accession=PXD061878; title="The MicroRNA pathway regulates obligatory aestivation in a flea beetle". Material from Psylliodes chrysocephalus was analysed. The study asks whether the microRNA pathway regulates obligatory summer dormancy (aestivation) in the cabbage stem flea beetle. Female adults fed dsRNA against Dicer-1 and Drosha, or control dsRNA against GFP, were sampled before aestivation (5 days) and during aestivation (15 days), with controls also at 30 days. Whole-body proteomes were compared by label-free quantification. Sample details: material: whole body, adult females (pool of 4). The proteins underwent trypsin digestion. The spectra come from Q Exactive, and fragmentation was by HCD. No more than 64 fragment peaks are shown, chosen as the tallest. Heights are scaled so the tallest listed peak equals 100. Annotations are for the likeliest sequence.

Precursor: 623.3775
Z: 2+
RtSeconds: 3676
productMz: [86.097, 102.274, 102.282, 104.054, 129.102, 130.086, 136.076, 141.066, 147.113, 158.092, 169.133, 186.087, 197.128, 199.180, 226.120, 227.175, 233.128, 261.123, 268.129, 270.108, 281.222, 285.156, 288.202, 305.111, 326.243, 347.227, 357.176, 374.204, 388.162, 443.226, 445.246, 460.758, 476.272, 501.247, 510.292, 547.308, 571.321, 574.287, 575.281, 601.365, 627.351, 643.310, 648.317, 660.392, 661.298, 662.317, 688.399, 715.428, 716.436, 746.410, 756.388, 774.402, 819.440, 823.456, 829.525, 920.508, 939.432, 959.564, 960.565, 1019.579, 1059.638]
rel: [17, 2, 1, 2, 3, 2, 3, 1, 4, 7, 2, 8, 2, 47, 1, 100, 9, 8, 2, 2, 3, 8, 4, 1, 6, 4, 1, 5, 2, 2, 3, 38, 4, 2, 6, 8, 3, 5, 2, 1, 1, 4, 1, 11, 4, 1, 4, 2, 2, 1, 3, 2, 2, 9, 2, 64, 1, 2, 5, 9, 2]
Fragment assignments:
147.113 y1 +K
347.227 y3 +SI
476.272 y4 +E
547.308 y5 +A
660.392 y6 +L
823.456 y7 +Y
920.508 y8 +P
460.758 y8^2
1019.579 y9 +V
510.292 y9^2
227.175 b2 +LL
326.243 b3 +V
129.102 y1-18
130.086 y1-17
199.180 a2
169.133 int(VP-28)
197.128 int(VP)
233.128 int(PY-28)
261.123 int(PY)
445.246 int(PYLA)
574.287 int(PYLAE)
86.097 L/I immonium
136.076 Y immonium
Best candidate: LLVPYLAESIK
P(correct): 99%
Other possibilities: none
Modified residues: none
Explained intensity: 78%
Bonds covered: 8 of 10
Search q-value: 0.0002
Organism: Psylliodes chrysocephalus
Stretches of unproven order: S9-I10
Probably mixed in: SYHIFYQIMSGAVAGVK, 3+, precursor 624.32. Ions: b3 388.162, b4 501.247, y7 601.365, b5 648.317, y8 688.399, y9 819.440, b7 939.432